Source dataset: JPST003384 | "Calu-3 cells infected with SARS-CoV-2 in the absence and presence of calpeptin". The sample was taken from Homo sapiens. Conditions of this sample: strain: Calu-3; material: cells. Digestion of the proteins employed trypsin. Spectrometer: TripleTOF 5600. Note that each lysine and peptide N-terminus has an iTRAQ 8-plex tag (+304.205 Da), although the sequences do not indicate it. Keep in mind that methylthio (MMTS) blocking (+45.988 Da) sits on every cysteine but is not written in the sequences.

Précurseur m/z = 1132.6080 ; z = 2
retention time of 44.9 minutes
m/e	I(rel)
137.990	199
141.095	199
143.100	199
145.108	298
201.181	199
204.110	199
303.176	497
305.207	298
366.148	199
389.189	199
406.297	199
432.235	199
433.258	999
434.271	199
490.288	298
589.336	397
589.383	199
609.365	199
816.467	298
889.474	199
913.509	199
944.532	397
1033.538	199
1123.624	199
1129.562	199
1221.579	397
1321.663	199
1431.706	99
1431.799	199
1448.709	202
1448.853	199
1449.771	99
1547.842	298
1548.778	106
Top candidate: QGVQVQVSTSNISSLEGAR - probable
Mods: only the fixed ones; Formula: C87[13C]7H162N29[15N]O34; Calculated mass: 2263.2075 Da; Explained intensity: 30%; Bond coverage: 6 of 18; Protein: Fatty acid synthase (FASN, P49327); Taxon: Homo sapiens
Assignments:
m/z 303.176: y3+
m/z 944.532: b6+
m/z 1221.579: y12+
m/z 490.288: b2+
m/z 816.467: b5+
m/z 1448.709: y14+
m/z 1033.538: y10+
m/z 1123.624: p-H2O++
m/z 1431.706: y14-NH3+